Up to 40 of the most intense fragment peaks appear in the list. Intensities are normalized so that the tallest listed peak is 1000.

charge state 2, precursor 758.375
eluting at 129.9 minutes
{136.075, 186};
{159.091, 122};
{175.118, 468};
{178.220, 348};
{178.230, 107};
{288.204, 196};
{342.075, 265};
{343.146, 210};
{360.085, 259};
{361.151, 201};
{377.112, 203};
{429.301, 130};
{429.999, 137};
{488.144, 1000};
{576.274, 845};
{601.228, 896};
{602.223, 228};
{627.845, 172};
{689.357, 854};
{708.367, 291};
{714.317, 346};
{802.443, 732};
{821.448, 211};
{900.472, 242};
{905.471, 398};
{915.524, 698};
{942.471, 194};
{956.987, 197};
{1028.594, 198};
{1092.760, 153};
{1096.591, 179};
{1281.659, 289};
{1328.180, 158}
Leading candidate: C(+39.99)TDQLLLLGQTDR (confidence 0.70); or something else (confidence 0.30)
Measured neutral mass: 1514.735 Da
Ions assigned: [(488.144, "b4+"), (601.228, "b5+"), (689.357, "y6+"), (576.274, "y5+"), (802.443, "y7+"), (915.524, "y8+"), (175.118, "y1+"), (714.317, "b6+"), (342.075, "b3-H2O+"), (360.085, "b3+")]

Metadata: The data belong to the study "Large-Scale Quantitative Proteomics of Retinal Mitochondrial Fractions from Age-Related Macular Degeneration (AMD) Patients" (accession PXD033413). Taxonomy: Homo sapiens. Digested with trypsin. The peptides were measured on Orbitrap Fusion Lumos.